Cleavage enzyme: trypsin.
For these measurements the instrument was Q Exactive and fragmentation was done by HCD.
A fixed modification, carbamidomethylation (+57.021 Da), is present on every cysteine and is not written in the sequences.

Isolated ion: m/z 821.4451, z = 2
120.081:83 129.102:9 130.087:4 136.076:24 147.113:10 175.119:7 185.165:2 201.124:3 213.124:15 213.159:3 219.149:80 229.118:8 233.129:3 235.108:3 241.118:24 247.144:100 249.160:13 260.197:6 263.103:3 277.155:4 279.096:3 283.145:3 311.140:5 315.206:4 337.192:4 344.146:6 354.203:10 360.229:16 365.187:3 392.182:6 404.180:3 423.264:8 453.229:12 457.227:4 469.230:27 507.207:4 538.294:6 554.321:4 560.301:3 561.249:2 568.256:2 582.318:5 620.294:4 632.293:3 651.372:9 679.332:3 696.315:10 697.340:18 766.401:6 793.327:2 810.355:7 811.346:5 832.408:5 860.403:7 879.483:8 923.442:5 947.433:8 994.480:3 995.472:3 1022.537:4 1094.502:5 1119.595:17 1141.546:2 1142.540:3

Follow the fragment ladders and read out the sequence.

Precursor m/z 821.4451 at 2+ works out to 1640.876 Da neutral mass.

y ladder, starting at 19.018 for water plus a proton, read from the C-terminus:
y1 147.113: +128.095 = K
y2 260.197: +113.084 = L/I
y3 423.264: +163.067 = Y
y5 651.372: +228.108 = a gap, perhaps D + L/I, or E + V, or M + P
y6 766.401: +115.029 = D
y7 879.483: +113.082 = L/I
y8 1022.537: +143.054 = E(+14.02)
y9 1119.595: +97.058 = P
Remaining mass between the last y ion and MH+: 522.29 = residues left unassigned

In the b series, reading runs from the N-terminus and begins at a proton (1.007):
b2 247.144: +246.137 = a gap, perhaps F + V
b3 360.229: +113.085 = L/I

Across the two ladders, b 360.229 to the complement of y 1119.595: 163.07 = Y

So far the sequence reads [246.137 Da]LYPE(me)LD[228.108 Da]YLK, with masses in place of the unread parts. Leu and Ile weigh the same, so both are written L.

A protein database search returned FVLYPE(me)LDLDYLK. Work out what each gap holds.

Gap 246.137 -> FV (246.137)
Gap 228.108 -> LD (228.111)
Calculated mass 1640.870 Da; observed 1640.876 Da.

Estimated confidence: probable
Peak assignments: 120.081 -> Imm-F, 129.102 -> y1-H2O, 130.087 -> y1-NH3, 136.076 -> Imm-Y, 147.113 -> y1, 185.165 -> internal VL-CO, 201.124 -> internal LD-CO, 213.124 -> internal PE(me)-CO, 213.159 -> internal VL, 219.149 -> a2, 229.118 -> internal LD, 241.118 -> internal PE(me), 247.144 -> b2, 249.160 -> internal LY-CO, 260.197 -> y2, 277.155 -> internal LY, 279.096 -> internal DY, 344.146 -> internal DLD, 354.203 -> internal PE(me)L, 360.229 -> b3, 392.182 -> internal LDY, 404.180 -> internal YPE(me), 423.264 -> y3, 457.227 -> internal LDLD, 469.230 -> internal PE(me)LD, 507.207 -> internal DLDY, 560.301 -> y9++, 582.318 -> internal PE(me)LDL, 651.372 -> y5, 697.340 -> internal PE(me)LDLD, 766.401 -> y6, 879.483 -> y7, 1022.537 -> y8, 1119.595 -> y9